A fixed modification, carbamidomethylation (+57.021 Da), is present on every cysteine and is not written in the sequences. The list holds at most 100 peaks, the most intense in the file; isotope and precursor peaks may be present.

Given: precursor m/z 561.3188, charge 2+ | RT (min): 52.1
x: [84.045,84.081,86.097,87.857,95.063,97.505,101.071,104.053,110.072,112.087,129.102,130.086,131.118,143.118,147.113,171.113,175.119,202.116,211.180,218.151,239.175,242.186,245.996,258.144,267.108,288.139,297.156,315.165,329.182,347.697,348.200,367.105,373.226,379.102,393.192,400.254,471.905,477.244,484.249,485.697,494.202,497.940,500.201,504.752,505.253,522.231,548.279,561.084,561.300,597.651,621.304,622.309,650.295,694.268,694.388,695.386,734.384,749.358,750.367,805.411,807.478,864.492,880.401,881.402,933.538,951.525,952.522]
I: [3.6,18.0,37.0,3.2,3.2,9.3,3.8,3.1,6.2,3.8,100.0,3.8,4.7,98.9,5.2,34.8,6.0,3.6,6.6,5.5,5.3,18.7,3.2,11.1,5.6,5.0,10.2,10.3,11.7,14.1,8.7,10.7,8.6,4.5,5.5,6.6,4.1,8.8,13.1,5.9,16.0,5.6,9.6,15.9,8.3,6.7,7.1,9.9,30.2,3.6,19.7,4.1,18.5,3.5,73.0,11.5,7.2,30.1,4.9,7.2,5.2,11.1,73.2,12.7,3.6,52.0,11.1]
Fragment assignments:
  147.11 y1 +K
  218.15 y2 +A
  484.25 y4 +HE
  694.39 y6 +PL
  347.70 y6(2+)
  807.48 y7 +L
  864.49 y8 +G
  951.53 y9 +S
  171.11 b2 +AV
  258.14 b3 +S
  315.17 b4 +G
  129.10 y1-H2O
  130.09 y1-NH3
  329.18 y3-H2O
  297.16 b4-H2O
  143.12 a2
  267.11 int HE
  348.20 int PLH
  477.24 int PLHE
  548.28 int PLHEA
  84.05 E-H2O immonium
  84.08 K-NH3 immonium
  86.10 L/I immonium
  110.07 H immonium
  695.39 y6 isotope
  952.52 y9 isotope
Best match: AVSGLPLHEAK
Chance of being right: 99%
Next best: none in contention
PTMs: none
Molecular formula: C50H84N14O15
Calculated mass: 1120.6241 Da
Explained intensity: 58%
Cleavages seen: 7 of 10
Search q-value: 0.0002
Measured neutral mass: 1120.623 Da

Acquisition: The study covers Leishmania tarentolae and Trypanosoma cruzi cruzi. The proteins underwent trypsin digestion. MS instrument: Q Exactive.